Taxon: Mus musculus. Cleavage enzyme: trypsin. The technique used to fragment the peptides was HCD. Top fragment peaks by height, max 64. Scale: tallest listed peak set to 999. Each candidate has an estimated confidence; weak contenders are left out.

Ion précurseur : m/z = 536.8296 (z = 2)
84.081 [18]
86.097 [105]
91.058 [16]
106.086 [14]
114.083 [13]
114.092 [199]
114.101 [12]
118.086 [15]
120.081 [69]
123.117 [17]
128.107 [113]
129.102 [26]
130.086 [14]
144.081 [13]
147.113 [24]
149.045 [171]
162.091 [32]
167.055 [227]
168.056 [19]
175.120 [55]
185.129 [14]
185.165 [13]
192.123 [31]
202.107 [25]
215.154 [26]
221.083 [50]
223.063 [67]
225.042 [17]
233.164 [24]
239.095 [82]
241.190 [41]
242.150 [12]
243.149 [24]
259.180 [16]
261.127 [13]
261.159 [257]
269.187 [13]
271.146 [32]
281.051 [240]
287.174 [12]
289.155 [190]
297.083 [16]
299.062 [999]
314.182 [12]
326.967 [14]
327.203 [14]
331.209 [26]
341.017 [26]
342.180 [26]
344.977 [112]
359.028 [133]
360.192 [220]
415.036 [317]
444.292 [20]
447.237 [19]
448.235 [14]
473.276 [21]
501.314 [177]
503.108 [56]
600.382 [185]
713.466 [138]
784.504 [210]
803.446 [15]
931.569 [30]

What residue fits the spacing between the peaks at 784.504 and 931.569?
With a residue mass of 147.068, phenylalanine (F) matches the gap of 147.065.

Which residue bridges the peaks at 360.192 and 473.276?
The gap amounts to 113.084; the matching residue is leucine or isoleucine (L/I) at residue mass 113.084.

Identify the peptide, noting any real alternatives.
[Acetyl]-VFALVGLGVR (prob. 85%)

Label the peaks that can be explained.
86.097 imm L/I | 114.092 a1 | 120.081 imm F | 175.120 y1 | 261.159 a2 | 271.146 b2-H2O | 289.155 b2 | 314.182 y3-NH3 | 327.203 internal-VGLG | 331.209 y3 | 342.180 b3-H2O | 360.192 b3 | 444.292 y4 | 473.276 b4 | 501.314 y5 | 600.382 y6 | 713.466 y7 | 784.504 y8 | 931.569 y9

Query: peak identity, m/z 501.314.
The m/z 501.314 peak is y5, meaning the last 5 residues (GLGVR), charge 1+.

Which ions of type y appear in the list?
y1, y3, y4, y5, y6, y7, y8 and y9.